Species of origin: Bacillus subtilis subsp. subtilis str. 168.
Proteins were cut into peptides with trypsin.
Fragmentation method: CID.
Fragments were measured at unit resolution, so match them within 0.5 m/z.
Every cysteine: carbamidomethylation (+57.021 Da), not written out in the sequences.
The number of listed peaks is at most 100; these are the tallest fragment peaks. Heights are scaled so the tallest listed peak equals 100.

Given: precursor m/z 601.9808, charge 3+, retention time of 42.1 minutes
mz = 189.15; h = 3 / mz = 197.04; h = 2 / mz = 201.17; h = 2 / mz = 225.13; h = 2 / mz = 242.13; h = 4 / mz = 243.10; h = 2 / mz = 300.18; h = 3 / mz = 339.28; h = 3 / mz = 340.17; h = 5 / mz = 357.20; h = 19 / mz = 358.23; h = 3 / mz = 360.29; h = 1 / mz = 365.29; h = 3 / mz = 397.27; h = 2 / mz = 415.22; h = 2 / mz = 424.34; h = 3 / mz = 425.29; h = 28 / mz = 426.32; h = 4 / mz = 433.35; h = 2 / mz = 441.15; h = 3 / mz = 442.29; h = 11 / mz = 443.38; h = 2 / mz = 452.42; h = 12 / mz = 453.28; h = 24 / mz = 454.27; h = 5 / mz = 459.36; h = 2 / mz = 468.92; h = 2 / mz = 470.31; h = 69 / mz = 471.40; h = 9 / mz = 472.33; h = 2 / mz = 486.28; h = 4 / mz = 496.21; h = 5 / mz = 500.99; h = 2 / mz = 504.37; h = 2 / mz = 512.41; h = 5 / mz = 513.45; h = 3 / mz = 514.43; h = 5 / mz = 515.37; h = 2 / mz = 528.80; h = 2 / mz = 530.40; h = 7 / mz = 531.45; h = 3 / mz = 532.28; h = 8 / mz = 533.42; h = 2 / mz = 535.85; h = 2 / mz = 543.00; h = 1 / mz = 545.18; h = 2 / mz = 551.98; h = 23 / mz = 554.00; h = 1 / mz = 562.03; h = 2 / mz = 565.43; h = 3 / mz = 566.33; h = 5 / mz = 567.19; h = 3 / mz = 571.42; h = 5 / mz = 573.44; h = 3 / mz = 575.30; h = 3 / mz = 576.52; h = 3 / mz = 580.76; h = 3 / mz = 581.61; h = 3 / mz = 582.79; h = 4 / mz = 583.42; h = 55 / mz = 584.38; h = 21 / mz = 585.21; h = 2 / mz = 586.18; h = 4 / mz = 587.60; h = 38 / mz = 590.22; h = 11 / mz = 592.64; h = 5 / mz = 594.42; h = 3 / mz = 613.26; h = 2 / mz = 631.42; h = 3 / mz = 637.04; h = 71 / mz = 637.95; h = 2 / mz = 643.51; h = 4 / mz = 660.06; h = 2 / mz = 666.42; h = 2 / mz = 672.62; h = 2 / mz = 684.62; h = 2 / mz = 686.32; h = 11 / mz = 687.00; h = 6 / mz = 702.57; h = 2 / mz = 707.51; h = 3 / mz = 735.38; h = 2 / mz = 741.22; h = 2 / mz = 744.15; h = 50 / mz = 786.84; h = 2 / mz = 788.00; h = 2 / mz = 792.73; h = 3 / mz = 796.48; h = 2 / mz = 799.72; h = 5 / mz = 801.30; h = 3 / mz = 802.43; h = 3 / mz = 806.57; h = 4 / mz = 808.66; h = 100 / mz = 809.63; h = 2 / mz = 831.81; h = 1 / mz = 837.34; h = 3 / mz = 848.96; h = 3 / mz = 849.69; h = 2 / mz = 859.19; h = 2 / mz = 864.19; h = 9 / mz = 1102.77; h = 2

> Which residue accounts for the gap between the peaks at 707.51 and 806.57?
The two peaks differ by 99.06; this matches valine (V), residue mass 99.07.

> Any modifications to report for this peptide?
No, none to report.

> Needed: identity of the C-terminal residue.
K (lysine).

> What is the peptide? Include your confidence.
STEDVVAPAKVLNDFAK, highly likely, 90%

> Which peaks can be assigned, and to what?
189.15,b2
365.29,y3
425.29,y12^3
532.28,b5
533.42,b5 isotope
551.98,y10^2
587.60,y11^2
594.42,y5
631.42,b6
637.04,y12^2
686.32,y13^2
707.51,y6
744.15,y14^2
806.57,y7
808.66,y15^2
1102.77,y10

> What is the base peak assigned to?
m/z 808.66: y15^2, the last 15 residues (EDVVAPAKVLNDFAK), charge 2+.

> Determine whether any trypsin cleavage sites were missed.
It contains 1, located after K10.

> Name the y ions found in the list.
y3, y5, y6, y7, y10, y11, y12, y13, y14 and y15.